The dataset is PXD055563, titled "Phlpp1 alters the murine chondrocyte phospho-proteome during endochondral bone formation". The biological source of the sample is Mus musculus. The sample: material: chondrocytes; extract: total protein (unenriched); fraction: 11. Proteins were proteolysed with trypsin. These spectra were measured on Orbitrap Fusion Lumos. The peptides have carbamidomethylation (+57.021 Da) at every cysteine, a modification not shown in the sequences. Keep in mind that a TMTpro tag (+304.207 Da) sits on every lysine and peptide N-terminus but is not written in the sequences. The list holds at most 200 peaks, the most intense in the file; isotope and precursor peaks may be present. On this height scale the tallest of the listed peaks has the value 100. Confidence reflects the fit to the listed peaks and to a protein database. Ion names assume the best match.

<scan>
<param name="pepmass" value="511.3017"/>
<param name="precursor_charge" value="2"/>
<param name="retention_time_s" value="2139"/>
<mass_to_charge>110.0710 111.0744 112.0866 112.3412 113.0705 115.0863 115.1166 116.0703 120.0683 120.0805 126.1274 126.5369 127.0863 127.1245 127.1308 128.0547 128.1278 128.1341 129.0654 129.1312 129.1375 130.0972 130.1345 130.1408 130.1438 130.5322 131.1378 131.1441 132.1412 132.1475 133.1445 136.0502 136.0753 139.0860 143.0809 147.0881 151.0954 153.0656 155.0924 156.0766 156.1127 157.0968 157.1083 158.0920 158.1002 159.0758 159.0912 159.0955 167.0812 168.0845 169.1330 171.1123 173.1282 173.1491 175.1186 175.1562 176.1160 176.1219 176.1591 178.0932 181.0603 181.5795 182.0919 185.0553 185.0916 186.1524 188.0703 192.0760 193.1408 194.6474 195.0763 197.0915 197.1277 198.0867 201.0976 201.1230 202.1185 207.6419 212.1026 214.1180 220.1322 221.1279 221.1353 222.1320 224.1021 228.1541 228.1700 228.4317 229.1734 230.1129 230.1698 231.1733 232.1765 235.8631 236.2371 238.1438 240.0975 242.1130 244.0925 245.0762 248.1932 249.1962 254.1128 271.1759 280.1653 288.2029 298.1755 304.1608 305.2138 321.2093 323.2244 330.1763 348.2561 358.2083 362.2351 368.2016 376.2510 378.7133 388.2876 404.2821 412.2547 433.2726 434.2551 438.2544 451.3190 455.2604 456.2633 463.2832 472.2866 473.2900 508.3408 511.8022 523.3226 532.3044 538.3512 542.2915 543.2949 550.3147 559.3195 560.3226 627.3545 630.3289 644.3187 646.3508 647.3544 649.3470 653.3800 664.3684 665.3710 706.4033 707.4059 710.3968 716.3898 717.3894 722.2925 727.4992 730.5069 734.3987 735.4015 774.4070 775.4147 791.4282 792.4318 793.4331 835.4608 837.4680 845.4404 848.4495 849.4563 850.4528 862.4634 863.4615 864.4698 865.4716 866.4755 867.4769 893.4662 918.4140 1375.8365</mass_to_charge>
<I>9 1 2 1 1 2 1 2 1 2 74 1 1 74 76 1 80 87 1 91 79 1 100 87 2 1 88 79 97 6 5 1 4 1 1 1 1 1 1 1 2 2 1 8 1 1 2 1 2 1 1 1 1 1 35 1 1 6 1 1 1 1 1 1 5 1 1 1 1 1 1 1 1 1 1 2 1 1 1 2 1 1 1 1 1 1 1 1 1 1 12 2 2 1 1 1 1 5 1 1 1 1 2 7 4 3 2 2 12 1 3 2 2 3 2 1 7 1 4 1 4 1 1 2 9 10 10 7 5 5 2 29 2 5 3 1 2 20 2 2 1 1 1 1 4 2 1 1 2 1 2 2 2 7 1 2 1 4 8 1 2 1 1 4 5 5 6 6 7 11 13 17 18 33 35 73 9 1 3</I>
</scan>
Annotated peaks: 175.1186 -> y1 +R | 288.2029 -> y2 +L | 472.2866 -> y4 +PS | 559.3195 -> y5 +S | 280.1653 -> y5++ | 646.3508 -> y6 +S | 376.2510 -> b1 +A | 463.2832 -> b2 +S | 550.3147 -> b3 +S | 734.3987 -> b5 +PS | 157.1083 -> y1-H2O | 158.0920 -> y1-NH3 | 271.1759 -> y2-NH3 | 358.2083 -> y3-NH3 | 455.2604 -> y4-NH3 | 542.2915 -> y5-NH3 | 532.3044 -> b3-H2O | 716.3898 -> b5-H2O | 348.2561 -> a1 | 706.4033 -> a5 | 298.1755 -> internal PSL | 112.0866 -> imm R-NH3 | 305.2138 -> cleaved tag | 126.1274 -> reporter ion | 127.1245 -> reporter ion | 127.1308 -> reporter ion | 128.1278 -> reporter ion | 128.1341 -> reporter ion | 129.1312 -> reporter ion | 129.1375 -> reporter ion | 130.1345 -> reporter ion | 130.1408 -> reporter ion | 130.1438 -> reporter ion | 131.1378 -> reporter ion | 131.1441 -> reporter ion | 132.1412 -> reporter ion | 132.1475 -> reporter ion | 133.1445 -> reporter ion | 176.1219 -> y1 M+1
Suggested sequence: ASSPSLR (strong, 95%)
Monoisotopic mass: 1020.5888 Da | Mass error: -0.0 ppm | Share of listed intensity explained: 71% | Bond coverage: 5 of 6 | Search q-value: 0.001 | Protein match: LIM domain and actin-binding protein 1 (Lima1, Q9ERG0) | Position in protein: 605-611 | Organism: Mus musculus | Neutral mass: 1020.589 Da